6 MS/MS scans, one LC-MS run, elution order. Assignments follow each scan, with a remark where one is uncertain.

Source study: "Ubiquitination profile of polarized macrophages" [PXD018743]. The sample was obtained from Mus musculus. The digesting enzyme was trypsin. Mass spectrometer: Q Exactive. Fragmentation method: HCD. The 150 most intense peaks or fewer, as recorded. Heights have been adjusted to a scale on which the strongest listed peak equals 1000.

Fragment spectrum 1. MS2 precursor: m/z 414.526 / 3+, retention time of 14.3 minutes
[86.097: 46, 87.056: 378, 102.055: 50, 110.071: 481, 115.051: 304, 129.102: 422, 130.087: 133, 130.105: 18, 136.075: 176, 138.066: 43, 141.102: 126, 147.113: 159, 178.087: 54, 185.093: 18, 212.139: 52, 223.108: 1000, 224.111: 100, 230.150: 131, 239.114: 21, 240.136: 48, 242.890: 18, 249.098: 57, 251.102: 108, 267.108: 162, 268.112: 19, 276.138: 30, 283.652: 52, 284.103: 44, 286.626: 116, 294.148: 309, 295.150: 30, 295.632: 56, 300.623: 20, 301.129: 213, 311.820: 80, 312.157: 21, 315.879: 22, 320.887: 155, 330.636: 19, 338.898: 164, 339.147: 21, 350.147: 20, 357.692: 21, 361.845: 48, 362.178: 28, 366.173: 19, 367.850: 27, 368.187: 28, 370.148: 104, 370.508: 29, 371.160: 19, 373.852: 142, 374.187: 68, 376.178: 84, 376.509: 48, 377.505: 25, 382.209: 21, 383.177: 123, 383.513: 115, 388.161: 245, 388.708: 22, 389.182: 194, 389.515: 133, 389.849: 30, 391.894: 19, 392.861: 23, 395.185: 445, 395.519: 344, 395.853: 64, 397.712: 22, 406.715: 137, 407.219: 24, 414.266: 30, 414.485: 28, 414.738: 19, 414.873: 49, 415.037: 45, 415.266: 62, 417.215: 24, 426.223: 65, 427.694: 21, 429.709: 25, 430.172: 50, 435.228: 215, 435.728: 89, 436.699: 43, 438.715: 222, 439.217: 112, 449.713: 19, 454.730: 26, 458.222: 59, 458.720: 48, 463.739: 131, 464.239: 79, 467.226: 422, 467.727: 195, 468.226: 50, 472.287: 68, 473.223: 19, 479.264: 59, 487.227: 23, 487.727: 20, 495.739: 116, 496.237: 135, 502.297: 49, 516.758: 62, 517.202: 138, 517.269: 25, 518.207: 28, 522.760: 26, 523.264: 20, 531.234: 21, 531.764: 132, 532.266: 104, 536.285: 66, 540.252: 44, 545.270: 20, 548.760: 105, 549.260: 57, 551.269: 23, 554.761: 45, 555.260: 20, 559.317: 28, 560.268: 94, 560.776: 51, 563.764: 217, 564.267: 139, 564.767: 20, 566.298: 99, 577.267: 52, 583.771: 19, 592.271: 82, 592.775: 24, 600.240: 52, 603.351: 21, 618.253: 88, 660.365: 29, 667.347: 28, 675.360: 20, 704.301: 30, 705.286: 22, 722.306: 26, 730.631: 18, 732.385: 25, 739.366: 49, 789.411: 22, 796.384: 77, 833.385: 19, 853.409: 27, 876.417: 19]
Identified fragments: 223.108 is a2+, 110.071 is Imm-H, 129.102 is y1-H2O+, 294.148 is y2+, 388.161 is b3+, 136.075 is Imm-Y, 147.113 is y1+, 517.202 is b4+, 496.237 is y7++ iso1, 130.087 is y1-NH3+, 230.150 is y2-CH4SO+, 463.739 is y7-CH4SO++, 495.739 is y7++, 251.102 is b2+, 370.148 is b3-H2O+, 224.111 is a2+ iso1, 560.268 is int(ETSK[GG]), 618.253 is b5+, 464.239 is y7-CH4SO++ iso1, 472.287 is y3-CH4SO+, 536.285 is y3+, 577.267 is y8++, 600.240 is b5-H2O+, 102.055 is Imm-E, 430.172 is int(YHE), 295.150 is y2+ iso1, 276.138 is y2-H2O+, 660.365 is y5-CH4SO+, 559.317 is y4-CH4SO+, 518.207 is b4+ iso1, 853.409 is y6+, 487.227 is y7-NH3++, 392.861 is parent-CH4SO+++, 705.286 is b6+, 789.411 is y6-CH4SO+, 487.727 is y7-NH3++ iso1, 545.270 is y8-CH4SO++, 300.623 is b5-H2O++, 130.105 is y1-H2O+ iso1
Proposed peptide: SYHETSK[GG]M[Oxidation]K at M+1 - secure, 99%
Mods: a diglycine remnant of ubiquitin on K7 and oxidation on M8
Formula: C51H81N15O19S
Precursor neutral mass: 1240.556 Da (M+1 peak)

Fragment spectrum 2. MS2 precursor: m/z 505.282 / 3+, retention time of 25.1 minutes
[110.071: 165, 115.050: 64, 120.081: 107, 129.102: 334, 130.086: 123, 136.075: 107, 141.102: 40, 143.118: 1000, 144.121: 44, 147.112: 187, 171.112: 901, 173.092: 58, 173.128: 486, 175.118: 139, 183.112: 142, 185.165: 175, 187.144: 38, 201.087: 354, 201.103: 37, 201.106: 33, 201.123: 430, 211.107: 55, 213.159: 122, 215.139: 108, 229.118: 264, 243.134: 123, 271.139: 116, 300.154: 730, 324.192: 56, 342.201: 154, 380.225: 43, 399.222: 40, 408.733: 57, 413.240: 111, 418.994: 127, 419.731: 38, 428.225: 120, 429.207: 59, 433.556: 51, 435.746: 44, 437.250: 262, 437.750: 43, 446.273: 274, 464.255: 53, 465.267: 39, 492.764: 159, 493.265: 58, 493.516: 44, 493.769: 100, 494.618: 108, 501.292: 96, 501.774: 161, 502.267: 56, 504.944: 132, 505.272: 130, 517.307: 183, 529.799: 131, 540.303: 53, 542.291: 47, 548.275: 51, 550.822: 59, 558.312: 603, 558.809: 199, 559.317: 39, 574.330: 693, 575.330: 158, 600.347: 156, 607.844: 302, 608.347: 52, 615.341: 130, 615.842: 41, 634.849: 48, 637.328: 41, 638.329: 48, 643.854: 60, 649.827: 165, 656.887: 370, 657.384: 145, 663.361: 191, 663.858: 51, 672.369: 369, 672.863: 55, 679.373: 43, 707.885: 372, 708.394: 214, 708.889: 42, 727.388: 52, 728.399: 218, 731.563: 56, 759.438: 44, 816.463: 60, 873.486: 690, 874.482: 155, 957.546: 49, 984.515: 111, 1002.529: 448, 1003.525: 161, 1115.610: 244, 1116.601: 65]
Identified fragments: 143.118 is a2+, 171.112 is b2+, 300.154 is b3+, 574.330 is y5+, 873.486 is y7+, 558.312 is y9++, 1002.529 is y8+, 201.123 is int(EV-CO), 707.885 is y12++, 672.369 is y11++, 201.087 is int(AE), 129.102 is y1-H2O+, 607.844 is y10++, 446.273 is y3+, 229.118 is int(EV), 437.250 is y7++, 1115.610 is y9+, 558.809 is y9++ iso1, 663.361 is y11-H2O++, 147.112 is y1+, 517.307 is y4+, 185.165 is int(VL-CO), 1003.525 is y8+ iso1, 501.774 is y8++, 492.764 is y8-H2O++, 575.330 is y5+ iso1, 874.482 is y7+ iso1, 342.201 is int(EVL), 130.086 is y1-NH3+, 243.134 is int(LE), 213.159 is int(VL), 428.225 is int(GK[GG]GA), 984.515 is y8-H2O+, 413.240 is int(AEVL), 215.139 is int(LE-CO), 816.463 is y6+, 429.207 is int(EGK[GG]), 493.265 is y8-H2O++ iso1, 173.092 is int(AE-CO), 408.733 is y6++, 324.192 is int(EVL-H2O), 211.107 is int(EV-H2O), 608.347 is y10++ iso1, 663.858 is y11-H2O++ iso1, 542.291 is int(LEGK[GG]), 144.121 is a2+ iso1, 437.750 is y7++ iso1, 399.222 is b4+
Proposed peptide: VAEVLEGK[GG]GAGK[GG]K - uncertain, 40% or something unlisted - uncertain, 60%
Precursor neutral mass: 1512.824 Da

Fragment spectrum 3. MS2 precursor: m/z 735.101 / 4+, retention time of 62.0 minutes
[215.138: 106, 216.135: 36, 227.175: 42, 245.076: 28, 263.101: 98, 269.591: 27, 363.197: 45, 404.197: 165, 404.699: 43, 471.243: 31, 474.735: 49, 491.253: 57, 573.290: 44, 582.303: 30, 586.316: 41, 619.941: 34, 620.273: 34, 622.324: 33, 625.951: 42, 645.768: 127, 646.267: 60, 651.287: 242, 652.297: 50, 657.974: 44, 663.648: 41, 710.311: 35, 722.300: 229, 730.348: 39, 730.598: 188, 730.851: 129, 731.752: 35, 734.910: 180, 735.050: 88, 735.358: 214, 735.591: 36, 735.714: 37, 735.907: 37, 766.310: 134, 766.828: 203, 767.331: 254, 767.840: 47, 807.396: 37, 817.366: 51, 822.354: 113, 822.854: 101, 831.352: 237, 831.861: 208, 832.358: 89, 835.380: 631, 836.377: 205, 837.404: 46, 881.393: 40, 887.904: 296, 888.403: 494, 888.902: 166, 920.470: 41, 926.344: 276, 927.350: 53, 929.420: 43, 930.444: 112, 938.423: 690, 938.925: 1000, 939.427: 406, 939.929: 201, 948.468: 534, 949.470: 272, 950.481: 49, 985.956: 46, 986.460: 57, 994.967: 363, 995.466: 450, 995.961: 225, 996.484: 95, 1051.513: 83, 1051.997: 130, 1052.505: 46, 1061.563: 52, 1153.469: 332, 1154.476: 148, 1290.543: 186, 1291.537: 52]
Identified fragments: 938.925 is y15++ iso1, 938.423 is y15++, 835.380 is b7+, 948.468 is b8+, 888.403 is y14++ iso1, 995.466 is y16++ iso1, 939.427 is y15++ iso2, 994.967 is y16++, 1153.469 is y10+, 887.904 is y14++, 926.344 is y7+, 949.470 is b8+ iso1, 767.331 is y12++ iso1, 651.287 is y5+, 831.352 is y13++, 722.300 is b6+, 995.961 is y16++ iso2, 836.377 is b7+ iso1, 766.828 is y12++, 939.929 is y15++ iso3, 730.598 is parent-NH3++++, 1290.543 is y11+, 888.902 is y14++ iso2, 1154.476 is y10+ iso1, 766.310 is y6+, 730.851 is parent-NH3++++ iso1, 645.768 is y11++, 822.354 is y13-H2O++, 930.444 is y23+++, 215.138 is int(LT), 822.854 is y13-H2O++ iso1, 263.101 is b2+, 1051.513 is y17++, 646.267 is y11++ iso1, 986.460 is y16-H2O++ iso1, 491.253 is y4+, 927.350 is y7+ iso1, 1291.537 is y11+ iso1, 1061.563 is b9+, 817.366 is b7-H2O+, 950.481 is b8+ iso2, 474.735 is b8++, 985.956 is y16-H2O++, 363.197 is y3+, 573.290 is b10-NH3++, 929.420 is y15-H2O++, 227.175 is int(IL), 625.951 is y15+++, 586.316 is int(TLEK[GG]), 663.648 is y16+++, 920.470 is a8+, 730.348 is parent-H2O++++, 216.135 is int(SK), 471.243 is int(DEIL), 245.076 is int(DE)
Proposed peptide: FDSKDEILLTLEK[GG]HGGIC[Carbamidomethyl]DC[Carbamidomethyl]QTSR at M+1 - secure, 99%
Mods: a diglycine remnant of ubiquitin on K13, carbamidomethylation on C18 and carbamidomethylation on C20
Formula: C122H198N36O44S2
From protein: Mitochondrial-processing peptidase subunit alpha (Pmpca, Q9DC61)
Precursor neutral mass: 2936.375 Da (M+1 peak)

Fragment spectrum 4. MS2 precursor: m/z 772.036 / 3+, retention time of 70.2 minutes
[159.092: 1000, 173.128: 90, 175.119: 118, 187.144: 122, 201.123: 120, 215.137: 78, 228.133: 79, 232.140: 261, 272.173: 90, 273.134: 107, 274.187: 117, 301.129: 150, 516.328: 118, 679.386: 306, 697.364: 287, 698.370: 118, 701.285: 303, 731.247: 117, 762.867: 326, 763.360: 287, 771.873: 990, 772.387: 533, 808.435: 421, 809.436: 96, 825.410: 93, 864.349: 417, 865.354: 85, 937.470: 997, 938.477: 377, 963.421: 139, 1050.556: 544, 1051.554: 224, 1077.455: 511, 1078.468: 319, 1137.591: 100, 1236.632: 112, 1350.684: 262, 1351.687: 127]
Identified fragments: 159.092 is Imm-W, 937.470 is y6+, 1050.556 is y7+, 1077.455 is b9+, 808.435 is y5+, 864.349 is b7+, 938.477 is y6+ iso1, 1078.468 is b9+ iso1, 679.386 is y4+, 701.285 is b6+, 1350.684 is y9+, 1051.554 is y7+ iso1, 301.129 is b2+, 963.421 is b8+, 1351.687 is y9+ iso1, 175.119 is y1+, 516.328 is y3+, 274.187 is y2+, 1236.632 is y8+, 273.134 is a2+, 809.436 is y5+ iso1, 865.354 is b7+ iso1
Proposed peptide: HYSPTDYVNWLEEYK[GG]VR at M+1 - secure, 99%
Mods: a diglycine remnant of ubiquitin on K15
Formula: C106H149N27O32
From protein: F-box only protein 21 (Fbxo21, Q8VDH1)
Precursor neutral mass: 2313.086 Da (M+1 peak)

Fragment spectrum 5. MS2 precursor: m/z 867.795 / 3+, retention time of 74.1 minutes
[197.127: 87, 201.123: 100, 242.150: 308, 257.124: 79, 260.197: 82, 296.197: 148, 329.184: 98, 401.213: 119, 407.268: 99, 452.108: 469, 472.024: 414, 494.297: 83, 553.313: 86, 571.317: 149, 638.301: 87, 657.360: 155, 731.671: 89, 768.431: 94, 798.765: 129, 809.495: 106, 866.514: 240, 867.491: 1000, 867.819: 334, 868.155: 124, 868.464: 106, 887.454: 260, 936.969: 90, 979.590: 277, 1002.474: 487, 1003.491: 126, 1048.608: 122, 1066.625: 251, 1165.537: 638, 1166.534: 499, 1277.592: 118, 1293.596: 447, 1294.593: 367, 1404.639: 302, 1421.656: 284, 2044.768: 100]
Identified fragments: 1165.537 is y9+, 1166.534 is y9+ iso1, 1002.474 is y8+, 1293.596 is y10+, 1294.593 is y10+ iso1, 242.150 is b3+, 1404.639 is y11-NH3+, 1421.656 is y11+, 979.590 is b9+, 887.454 is y7+, 1066.625 is b10+, 657.360 is y5+, 571.317 is b5+, 296.197 is int(PVV), 1048.608 is b10-H2O+, 401.213 is int(ASK[GG]), 201.123 is int(LS), 407.268 is y3+, 329.184 is b4+, 638.301 is y10-H2O++, 197.127 is int(PV), 553.313 is b5-H2O+, 494.297 is y4+, 260.197 is y2+, 257.124 is int(QQ)
Proposed peptide: GLASK[GG]PVVLSLQQYDTEYSFLK at M+1 - secure, 99%
Mods: a diglycine remnant of ubiquitin on K5
Formula: C119H186N28O37
From protein: E3 ubiquitin-protein ligase RNF213 (Rnf213, E9Q555)
Precursor neutral mass: 2600.363 Da (M+1 peak)

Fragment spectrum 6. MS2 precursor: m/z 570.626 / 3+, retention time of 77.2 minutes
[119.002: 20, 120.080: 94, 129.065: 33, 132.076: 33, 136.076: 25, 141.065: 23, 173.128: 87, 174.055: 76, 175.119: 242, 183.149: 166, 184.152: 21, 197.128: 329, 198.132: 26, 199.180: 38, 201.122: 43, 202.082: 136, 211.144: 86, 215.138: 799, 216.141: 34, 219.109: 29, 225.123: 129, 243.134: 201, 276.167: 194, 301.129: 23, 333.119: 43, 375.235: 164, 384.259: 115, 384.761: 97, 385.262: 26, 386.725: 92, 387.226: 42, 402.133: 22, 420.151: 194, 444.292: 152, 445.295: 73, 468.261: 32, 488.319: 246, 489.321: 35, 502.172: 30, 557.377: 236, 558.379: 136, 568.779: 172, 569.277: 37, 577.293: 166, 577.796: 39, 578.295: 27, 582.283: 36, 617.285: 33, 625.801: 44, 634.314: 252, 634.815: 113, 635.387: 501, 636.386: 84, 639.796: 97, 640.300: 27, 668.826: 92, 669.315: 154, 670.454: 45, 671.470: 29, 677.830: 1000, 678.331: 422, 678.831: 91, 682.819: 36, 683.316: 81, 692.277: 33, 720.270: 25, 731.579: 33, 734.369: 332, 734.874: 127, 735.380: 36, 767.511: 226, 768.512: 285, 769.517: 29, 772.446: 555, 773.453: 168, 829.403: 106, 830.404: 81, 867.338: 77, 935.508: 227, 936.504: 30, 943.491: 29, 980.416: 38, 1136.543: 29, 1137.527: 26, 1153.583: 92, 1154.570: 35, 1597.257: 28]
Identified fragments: 677.830 is y10++, 215.138 is a2+, 772.446 is y6+, 635.387 is y5+, 678.331 is y10++ iso1, 734.369 is y11++, 634.314 is y9++, 488.319 is y4+, 175.119 is y1+, 935.508 is y7+, 243.134 is b2+, 420.151 is int(SNW[Dioxidation]), 276.167 is y2+, 568.779 is y8-NH3++, 773.453 is y6+ iso1, 577.293 is y8++, 375.235 is y3+, 669.315 is y10-NH3++, 202.082 is int(SN), 225.123 is b2-H2O+, 734.874 is y11++ iso1, 634.815 is y9++ iso1, 120.080 is Imm-F, 1153.583 is y8+, 386.725 is y6++, 668.826 is y10-H2O++, 678.831 is y10++ iso2, 173.128 is int(LS-CO), 636.386 is y5+ iso1, 625.801 is y9-NH3++, 201.122 is int(LS), 333.119 is int(NW[Dioxidation]), 387.226 is y6++ iso1, 577.796 is y8++ iso1, 569.277 is y8-NH3++ iso1, 735.380 is y11++ iso2, 489.321 is y4+ iso1, 216.141 is a2+ iso1, 468.261 is y7++, 936.504 is y7+ iso1, 1136.543 is y8-NH3+, 578.295 is y8++ iso2, 136.076 is Imm-Y, 301.129 is int(YH)
Proposed peptide: ELLSNW[Dioxidation]YHFLVTR - probable, 90%
Mods: dioxidation on W6
Formula: C80H116N20O22
From protein: Nuclear pore complex protein Nup85 (Nup85, Q8R480)
Precursor neutral mass: 1708.856 Da